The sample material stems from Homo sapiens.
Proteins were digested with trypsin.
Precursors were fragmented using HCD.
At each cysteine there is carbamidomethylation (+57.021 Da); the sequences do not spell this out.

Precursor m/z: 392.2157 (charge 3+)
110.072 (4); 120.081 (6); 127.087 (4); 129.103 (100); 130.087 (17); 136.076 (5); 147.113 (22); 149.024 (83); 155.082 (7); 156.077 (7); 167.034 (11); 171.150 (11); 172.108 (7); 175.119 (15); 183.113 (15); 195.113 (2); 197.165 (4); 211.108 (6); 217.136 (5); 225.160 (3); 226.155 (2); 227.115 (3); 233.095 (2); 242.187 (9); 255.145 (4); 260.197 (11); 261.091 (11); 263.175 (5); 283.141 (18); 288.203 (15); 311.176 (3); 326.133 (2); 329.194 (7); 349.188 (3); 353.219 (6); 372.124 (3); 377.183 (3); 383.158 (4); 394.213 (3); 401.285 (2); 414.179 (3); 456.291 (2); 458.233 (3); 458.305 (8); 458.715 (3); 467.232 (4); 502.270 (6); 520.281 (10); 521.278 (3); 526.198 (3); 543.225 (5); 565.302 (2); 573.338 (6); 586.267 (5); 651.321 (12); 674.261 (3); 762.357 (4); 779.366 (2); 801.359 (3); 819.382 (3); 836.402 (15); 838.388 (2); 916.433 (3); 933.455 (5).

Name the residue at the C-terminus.
Lysine, K.

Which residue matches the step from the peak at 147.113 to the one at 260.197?
It works out to 113.084, which fits leucine or isoleucine (L/I) (residue mass 113.084).

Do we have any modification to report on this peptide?
No, none.

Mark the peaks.
129.103 = y1-H2O; 147.113 = y1; 283.141 = PGQ internal; 130.087 = y1-NH3; 836.402 = y7; 651.321 = y5; 260.197 = y2; 520.281 = y4; 242.187 = b2; 502.270 = y4-H2O; 933.455 = y8; 543.225 = PGQME internal; 762.357 = y6-NH3; 467.232 = y8²⁺; 819.382 = y7-NH3; 674.261 = PGQMEM internal; 916.433 = y8-NH3; 414.179 = PGQM internal; 458.715 = y8-NH3²⁺; 225.160 = b2-NH3

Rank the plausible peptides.
LKPGQMEMLK - near certain, 99%

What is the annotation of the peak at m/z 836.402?
m/z 836.402 corresponds to y7, i.e. the last 7 residues (GQMEMLK), charge 1+.

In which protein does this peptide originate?
Nuclear RNA export factor 2 (NXF2, Q9GZY0), residues 209 to 218; number of other genes with the same peptide: 1.